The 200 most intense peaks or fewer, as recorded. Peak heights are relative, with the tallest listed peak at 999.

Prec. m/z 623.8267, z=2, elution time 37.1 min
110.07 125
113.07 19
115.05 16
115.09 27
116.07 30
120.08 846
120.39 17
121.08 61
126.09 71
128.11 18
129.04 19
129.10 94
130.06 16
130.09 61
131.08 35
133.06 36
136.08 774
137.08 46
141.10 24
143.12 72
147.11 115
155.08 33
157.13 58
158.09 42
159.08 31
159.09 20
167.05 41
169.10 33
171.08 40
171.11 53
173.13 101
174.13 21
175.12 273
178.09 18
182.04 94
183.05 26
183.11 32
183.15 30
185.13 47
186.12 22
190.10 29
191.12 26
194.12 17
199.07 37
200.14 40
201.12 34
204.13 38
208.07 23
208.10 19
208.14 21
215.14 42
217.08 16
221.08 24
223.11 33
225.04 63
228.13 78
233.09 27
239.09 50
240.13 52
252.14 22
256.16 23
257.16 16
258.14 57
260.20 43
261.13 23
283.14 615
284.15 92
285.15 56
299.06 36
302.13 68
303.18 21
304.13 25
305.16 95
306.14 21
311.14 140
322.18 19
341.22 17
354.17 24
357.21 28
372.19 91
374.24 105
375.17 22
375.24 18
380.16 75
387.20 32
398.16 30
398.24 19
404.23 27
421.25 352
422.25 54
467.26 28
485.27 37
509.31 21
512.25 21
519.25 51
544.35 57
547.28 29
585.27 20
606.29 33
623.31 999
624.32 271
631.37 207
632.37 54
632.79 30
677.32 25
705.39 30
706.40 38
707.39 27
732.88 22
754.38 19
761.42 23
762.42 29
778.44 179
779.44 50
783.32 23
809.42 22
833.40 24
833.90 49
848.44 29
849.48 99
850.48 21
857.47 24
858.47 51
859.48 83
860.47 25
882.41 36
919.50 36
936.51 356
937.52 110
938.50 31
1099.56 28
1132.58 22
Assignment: FYSAFSK(ac)NIK
Estimated confidence: 0.90
Also possible: none in contention
Formula: C60H87N13O16; Error: -0.4 ppm; Matched intensity: 50%
Fragment annotation:
  120.08 imm. F
  136.08 imm. Y
  283.14 a2
  936.51 y8
  631.37 y5
  778.44 y6
  311.14 b2
  147.11 y1
  937.52 y8 M+1
  374.24 y3
  849.48 y7
  129.10 y1-H2O
  284.15 a2 M+1
  372.19 int. SK(ac)N
  228.13 int. NI
  380.16 b3-H2O
  143.12 imm. K(ac)
  126.09 imm. K(ac)-NH3
  121.08 imm. F M+1
  130.09 y1-NH3
  258.14 int. SK(ac)
  544.35 y4
  285.15 int. K(ac)N
  240.13 int. SK(ac)-H2O
  519.25 int. FSK(ac)N
  779.44 y6 M+1
  137.08 imm. Y M+1
  260.20 y2
  200.14 int. NI-CO
  485.27 int. SK(ac)NI
  131.08 int. SA-CO
  159.08 int. SA
  357.21 y3-NH3
  1099.56 y9
  761.42 y6-NH3
  850.48 y7 M+1
  398.24 int. K(ac)NI
  375.24 y3 M+1

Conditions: Proteolytic enzyme: trypsin. Mass spectrometer: Q Exactive. Fragmentation method: HCD.